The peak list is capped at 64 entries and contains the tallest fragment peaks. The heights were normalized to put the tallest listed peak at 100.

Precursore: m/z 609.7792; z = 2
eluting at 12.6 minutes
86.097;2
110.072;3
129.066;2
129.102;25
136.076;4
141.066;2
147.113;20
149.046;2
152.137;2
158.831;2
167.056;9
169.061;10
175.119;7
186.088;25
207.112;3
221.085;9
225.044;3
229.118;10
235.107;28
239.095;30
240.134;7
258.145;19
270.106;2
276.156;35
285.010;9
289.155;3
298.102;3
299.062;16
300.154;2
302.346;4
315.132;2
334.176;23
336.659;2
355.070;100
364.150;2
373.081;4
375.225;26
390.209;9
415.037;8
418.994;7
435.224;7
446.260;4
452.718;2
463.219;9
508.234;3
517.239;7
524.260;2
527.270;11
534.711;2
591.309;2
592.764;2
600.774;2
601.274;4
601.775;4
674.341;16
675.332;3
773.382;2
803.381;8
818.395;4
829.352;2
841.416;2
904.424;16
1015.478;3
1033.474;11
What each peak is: {"y1 +R": 175.12, "y3 +NT": 390.21, "y4 +H": 527.27, "y5 +F": 674.34, "y6 +E": 803.38, "y7 +T": 904.42, "y7++": 452.72, "y8 +E": 1033.47, "y8++": 517.24, "b2 +GQ": 186.09, "b3 +E": 315.13, "b7": 829.35, "y8-H2O++": 508.23, "b2-NH3": 169.06, "b3-NH3": 298.10, "precursor-H2O++": 600.77, "precursor-NH3++": 601.27, "Imm-H": 110.07, "precursor-NH3++ isotope": 601.78}
Match: GQETEFHNTR [very strong]
Mods: none | Molecular formula: C50H75N17O19 | Calculated monoisotopic mass: 1217.5425 Da | Precursor mass error: +1.1 ppm | Share of listed intensity explained: 24% | Backbone bonds with an ion: 7 of 9 | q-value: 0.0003 | Order taken from the database: G1-Q2, N8-T9

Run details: Enzymatic digestion was performed using trypsin.